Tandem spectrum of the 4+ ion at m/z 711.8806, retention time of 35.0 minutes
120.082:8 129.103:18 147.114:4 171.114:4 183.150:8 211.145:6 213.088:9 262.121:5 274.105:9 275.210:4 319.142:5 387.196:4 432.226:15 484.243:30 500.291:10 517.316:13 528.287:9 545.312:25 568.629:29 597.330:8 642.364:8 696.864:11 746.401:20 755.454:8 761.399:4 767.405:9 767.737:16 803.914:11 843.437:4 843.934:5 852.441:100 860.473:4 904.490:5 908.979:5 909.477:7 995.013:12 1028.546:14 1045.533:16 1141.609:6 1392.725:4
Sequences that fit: {"LGFNIPLTGDIPDVGESSKNAAEMLKK": "99%"}
Chemical formula: C125H206N32O41S
Calculated monoisotopic mass: 2843.4739 Da
Precursor mass error: +6.8 ppm
Intensity explained: 96%
Cleavages seen: 14 of 26
Protein: Branched-chain amino acid ABC transporter substrate-binding protein (C3Y92_15025, A0A4P6HST2)
Position in protein: 27-53
What each peak is: y1 +K 147.114, y2 +K 275.210, y8 904.490, y13 1392.725, y13^2+ 696.864, y14^2+ +V 746.401, y15^2+ +D 803.914, y16^2+ +P 852.441, y16^3+ 568.629, y17^2+ +I 908.979, y19^2+ +GD 995.013, y20^2+ +T 1045.533, y22^3+ +PL 767.405, b2 +LG 171.114, b4 +FN 432.226, b5 +I 545.312, b6 +P 642.364, b7 +L 755.454, b10 +TGD 1028.546, y1-18 129.103, y16-18^2+ 843.437, y16-17^2+ 843.934, y22-18^2+ 1141.609, b5-17 528.287, a5 517.316, internal IP-28 183.150, internal IP 211.145, internal PD 213.088, internal FN 262.121, internal TGD 274.105, internal GFN 319.142, internal PLTGD 484.243, internal PLTGDI 597.330, Imm-F 120.082, y22^3+ 13C 767.737, y17^2+ 13C 909.477

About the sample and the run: The sample: material: cells; genotype: wild type; treatment: electron donor: ethanol; dose: 20 mM; medium: sulfate basal medium with cobalt and vitamin B12; time: mid-exponential phase. Proteins were cut into peptides with trypsin. The instrument in this experiment was Orbitrap Exploris 480; ions were fragmented by HCD.